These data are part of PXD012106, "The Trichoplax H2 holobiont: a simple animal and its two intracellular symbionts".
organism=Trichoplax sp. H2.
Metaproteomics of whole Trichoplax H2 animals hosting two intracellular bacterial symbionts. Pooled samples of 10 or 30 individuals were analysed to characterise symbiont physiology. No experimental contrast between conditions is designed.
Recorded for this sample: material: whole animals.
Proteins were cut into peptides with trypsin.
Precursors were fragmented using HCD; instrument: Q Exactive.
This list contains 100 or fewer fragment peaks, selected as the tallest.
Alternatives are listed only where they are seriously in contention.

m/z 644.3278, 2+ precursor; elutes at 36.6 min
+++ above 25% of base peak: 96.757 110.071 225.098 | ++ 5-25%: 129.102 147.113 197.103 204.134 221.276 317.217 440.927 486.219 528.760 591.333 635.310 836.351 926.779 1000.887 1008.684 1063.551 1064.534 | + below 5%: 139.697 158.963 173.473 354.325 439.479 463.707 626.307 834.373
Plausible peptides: {"HSTEEIHHIGK": "very strong, 99%"}
Modifications: none | Molecular formula: C55H86N18O18 | Calculated monoisotopic mass: 1286.6367 Da | Backbone bonds with an ion: 6 of 10
Peak assignments: y1 147.113; y2 204.134; y3 317.217; y5 591.333; y9 1063.551; b2 225.098; b7 834.373; b8 2+ 486.219; y1-H2O 129.102; a2 197.103; immonium H 110.071